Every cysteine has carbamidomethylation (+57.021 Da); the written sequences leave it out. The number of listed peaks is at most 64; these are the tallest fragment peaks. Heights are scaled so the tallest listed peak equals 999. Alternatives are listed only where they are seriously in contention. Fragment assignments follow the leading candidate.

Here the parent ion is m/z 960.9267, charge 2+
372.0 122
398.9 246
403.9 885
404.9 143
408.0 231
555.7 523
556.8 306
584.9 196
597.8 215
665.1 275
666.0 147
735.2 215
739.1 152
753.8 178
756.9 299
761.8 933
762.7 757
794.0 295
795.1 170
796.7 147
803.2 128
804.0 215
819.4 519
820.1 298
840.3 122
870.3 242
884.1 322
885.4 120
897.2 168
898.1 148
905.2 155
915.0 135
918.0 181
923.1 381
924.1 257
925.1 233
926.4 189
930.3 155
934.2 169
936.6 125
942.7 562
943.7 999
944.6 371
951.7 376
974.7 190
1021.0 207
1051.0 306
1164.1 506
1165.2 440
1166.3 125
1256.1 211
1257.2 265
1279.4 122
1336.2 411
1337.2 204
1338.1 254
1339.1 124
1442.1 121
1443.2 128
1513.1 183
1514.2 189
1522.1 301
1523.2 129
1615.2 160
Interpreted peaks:
  398.9 b4
  408.0 y3
  584.9 b5
  665.1 y5
  666.0 y5+i
  739.1 b7-H2O
  756.9 b7
  761.8 y12²⁺
  794.0 y6
  795.1 y6+i
  819.4 y13²⁺
  884.1 y14²⁺
  923.1 y7
  924.1 y7+i
  951.7 parent-H2O²⁺
  1051.0 y8
  1164.1 y9
  1165.2 y9+i
  1256.1 b11
  1279.4 y10
  1336.2 y11
  1337.2 y11+i
  1442.1 b12
  1443.2 b12+i
Suggested sequence: GPEDWGDLKEEWATCK (prob. 0.99)
Modified residues: only the fixed ones
Formula: C84H121N21O29S
Calculated mass: 1919.8360 Da
Intensity explained: 41%
Precursor neutral mass: 1919.839 Da

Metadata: Protease for the digest: trypsin. Frag. method: CID. The fragment scans are low resolution (about ±0.5 m/z).